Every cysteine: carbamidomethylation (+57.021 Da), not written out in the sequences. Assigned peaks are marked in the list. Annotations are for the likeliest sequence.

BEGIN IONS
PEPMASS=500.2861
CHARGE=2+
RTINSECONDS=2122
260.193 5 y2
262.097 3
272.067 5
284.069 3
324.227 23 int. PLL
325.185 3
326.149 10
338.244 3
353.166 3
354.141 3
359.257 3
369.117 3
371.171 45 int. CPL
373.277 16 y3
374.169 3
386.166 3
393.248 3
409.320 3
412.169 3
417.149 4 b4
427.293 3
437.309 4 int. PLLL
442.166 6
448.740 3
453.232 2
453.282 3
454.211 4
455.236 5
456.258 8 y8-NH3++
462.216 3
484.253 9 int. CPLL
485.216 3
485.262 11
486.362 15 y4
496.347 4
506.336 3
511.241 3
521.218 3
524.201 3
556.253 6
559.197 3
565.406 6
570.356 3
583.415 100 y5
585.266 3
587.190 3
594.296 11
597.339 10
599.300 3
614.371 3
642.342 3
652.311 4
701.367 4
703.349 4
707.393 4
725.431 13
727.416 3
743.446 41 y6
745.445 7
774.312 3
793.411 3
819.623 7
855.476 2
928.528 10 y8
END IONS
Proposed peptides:
1. AGQCPLLLK - confident
PTMs: only the fixed ones; Molecular formula: C44H78N12O12S; Precursor error: -0.6 ppm; Intensity explained: 56%; Observed mass: 998.558 Da; Order taken from the database: G2-Q3, L8-K9

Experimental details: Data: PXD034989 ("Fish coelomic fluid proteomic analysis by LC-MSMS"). Digested with trypsin. The instrument used was timsTOF Pro.